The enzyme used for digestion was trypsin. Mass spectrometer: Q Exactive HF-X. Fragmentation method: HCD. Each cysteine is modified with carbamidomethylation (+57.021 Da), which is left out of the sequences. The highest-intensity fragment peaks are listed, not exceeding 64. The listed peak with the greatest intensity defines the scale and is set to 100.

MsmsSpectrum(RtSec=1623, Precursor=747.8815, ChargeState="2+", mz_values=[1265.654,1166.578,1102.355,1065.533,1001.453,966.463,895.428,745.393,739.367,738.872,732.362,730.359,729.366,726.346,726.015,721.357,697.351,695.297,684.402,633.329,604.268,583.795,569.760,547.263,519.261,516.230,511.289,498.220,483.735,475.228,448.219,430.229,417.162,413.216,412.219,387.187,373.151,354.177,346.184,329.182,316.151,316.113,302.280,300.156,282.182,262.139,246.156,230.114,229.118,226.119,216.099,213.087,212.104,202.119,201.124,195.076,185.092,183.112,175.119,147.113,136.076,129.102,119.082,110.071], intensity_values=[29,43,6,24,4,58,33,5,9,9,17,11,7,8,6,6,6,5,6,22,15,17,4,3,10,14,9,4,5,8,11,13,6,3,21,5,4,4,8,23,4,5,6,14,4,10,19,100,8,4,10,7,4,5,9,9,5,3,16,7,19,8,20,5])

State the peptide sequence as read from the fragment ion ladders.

Precursor: m/z 747.8815; charge: 2+; neutral mass: 1493.748 Da.

Reading from the C-terminal end, the y series starts at water plus a proton (19.018):
y1 175.119: +156.101 = R
y3 346.184: +171.065 = tentatively G + N, order unknown
y4 475.228: +129.044 = E
y5 604.268: +129.040 = E
y6 732.362: +128.094 = K
y7 895.428: +163.066 = Y
y8 966.463: +71.035 = A
y9 1065.533: +99.070 = V
y10 1166.578: +101.045 = T
y11 1265.654: +99.076 = V
Between the last y ion and the whole peptide (MH+): 229.10 = tentatively Q + T, order unknown

b series read N-terminus first; origin at a proton (1.007):
b2 230.114: +229.107 = tentatively Q + T, order unknown
b3 329.182: +99.068 = V
b4 430.229: +101.047 = T

From these steps alone: [gap 229.107]VTVAYKEE[gap 171.065]R.

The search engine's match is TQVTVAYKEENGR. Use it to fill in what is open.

229.107 = TQ (calculated 229.106)
171.065 = NG (calculated 171.064)
The whole peptide comes to 1493.747 Da, against 1493.748 measured.

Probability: 0.99
Matched peaks: 175.119 (y1), 346.184 (y3), 475.228 (y4), 604.268 (y5), 732.362 (y6), 895.428 (y7), 448.219 (y7 2+), 966.463 (y8), 483.735 (y8 2+), 1065.533 (y9), 1166.578 (y10), 583.795 (y10 2+), 1265.654 (y11), 633.329 (y11 2+), 697.351 (y12 2+), 230.114 (b2), 329.182 (b3), 430.229 (b4), 212.104 (b2-H2O), 213.087 (b2-NH3), 412.219 (b4-H2O), 511.289 (b5-H2O), 745.393 (b7-H2O), 202.119 (a2), 738.872 (prec-H2O 2+), 739.367 (prec-NH3 2+), 183.112 (int. VT-H2O), 201.124 (int. VT), 387.187 (int. KEE), 136.076 (imm(Y))